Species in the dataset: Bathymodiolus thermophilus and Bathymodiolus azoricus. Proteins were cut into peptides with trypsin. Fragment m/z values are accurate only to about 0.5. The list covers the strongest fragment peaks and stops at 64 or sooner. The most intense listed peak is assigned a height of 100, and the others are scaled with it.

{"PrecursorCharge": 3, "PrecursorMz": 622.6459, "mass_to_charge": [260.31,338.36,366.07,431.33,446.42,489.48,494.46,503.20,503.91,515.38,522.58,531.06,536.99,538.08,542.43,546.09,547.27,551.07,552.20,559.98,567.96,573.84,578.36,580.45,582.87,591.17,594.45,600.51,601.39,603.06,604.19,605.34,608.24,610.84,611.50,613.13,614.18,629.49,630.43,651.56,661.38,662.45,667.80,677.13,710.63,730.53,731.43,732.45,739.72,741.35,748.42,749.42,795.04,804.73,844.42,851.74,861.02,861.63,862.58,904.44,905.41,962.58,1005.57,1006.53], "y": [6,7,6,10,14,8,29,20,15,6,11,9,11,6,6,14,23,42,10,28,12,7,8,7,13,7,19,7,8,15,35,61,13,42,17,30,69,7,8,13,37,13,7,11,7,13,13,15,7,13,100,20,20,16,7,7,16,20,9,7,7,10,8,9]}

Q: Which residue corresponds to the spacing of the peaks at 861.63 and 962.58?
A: With a residue mass of 101.05, threonine (T) matches the gap of 100.95.

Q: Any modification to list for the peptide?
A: No reportable modification.

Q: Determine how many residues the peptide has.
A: It has 17 residues.

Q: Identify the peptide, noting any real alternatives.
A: AGEQQDKFTISNTGELK
Assignment confidence: 99%

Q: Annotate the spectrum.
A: y7 at 748.42; b10-18^2 at 551.07; y6 at 661.38; b9-18^2 or y13^3 at 494.46; b10^2 at 559.98; y5 at 547.27; y8 at 861.63; b9^2 at 503.20; y7 isotope at 749.42; b15-18^2 at 795.04; b11-18^2 at 594.45; y4 at 446.42; y13^2 at 741.35; b14-18^2 or y7-18 at 730.53; b12-18^2 at 651.56; y6 isotope at 662.45; y12^2 at 677.13; y9 at 962.58; y8^2 at 431.33; y8 isotope at 862.58; b9 at 1005.57; b6 at 629.49; b14^2 at 739.72; b8 at 904.44; y2 at 260.31

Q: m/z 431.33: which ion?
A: The ion at m/z 431.33 is y8^2, corresponding to the last 8 residues (ISNTGELK), charge 2+.